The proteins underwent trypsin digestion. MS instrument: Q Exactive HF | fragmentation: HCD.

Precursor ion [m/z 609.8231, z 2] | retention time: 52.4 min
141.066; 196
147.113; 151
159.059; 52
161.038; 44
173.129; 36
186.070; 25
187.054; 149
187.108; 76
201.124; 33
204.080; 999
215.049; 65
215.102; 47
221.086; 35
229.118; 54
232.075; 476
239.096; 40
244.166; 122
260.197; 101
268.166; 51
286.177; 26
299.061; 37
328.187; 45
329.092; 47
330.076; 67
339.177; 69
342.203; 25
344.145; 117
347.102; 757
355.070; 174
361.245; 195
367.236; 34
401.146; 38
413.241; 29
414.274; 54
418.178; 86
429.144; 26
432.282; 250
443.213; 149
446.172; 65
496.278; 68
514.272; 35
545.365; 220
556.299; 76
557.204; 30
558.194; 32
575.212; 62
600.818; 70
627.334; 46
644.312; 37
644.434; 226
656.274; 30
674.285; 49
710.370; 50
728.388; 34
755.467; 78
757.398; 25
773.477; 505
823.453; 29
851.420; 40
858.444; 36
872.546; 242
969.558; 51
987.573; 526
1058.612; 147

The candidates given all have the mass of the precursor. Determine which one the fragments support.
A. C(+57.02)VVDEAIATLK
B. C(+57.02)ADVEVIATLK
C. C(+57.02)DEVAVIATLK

B - C(+57.02)ADVEVIATLK. Matched b and y ions stand at 7 for A, 15 for B and 9 for C.

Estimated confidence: confident
Fragment matches: {"y1": 147.11, "int. DV-CO": 187.11, "int. VE-CO": 201.12, "a2": 204.08, "int. DV": 215.10, "int. VE": 229.12, "b2": 232.08, "y2": 260.20, "int. IAT-H2O": 268.17, "int. IAT": 286.18, "int. VEV": 328.19, "b3-H2O": 329.09, "int. EVI": 342.20, "int. DVE": 344.15, "b3": 347.10, "y3": 361.25, "int. EVIA": 413.24, "y4-H2O": 414.27, "a4": 418.18, "y4": 432.28, "int. DVEV": 443.21, "b4": 446.17, "y5": 545.37, "b5-H2O": 557.20, "b5": 575.21, "prec-H2O 2+": 600.82, "y6": 644.43, "b6-H2O": 656.27, "b6": 674.29, "y7-H2O": 755.47, "y7": 773.48, "y8": 872.55, "y9-H2O": 969.56, "y9": 987.57, "y10": 1058.61}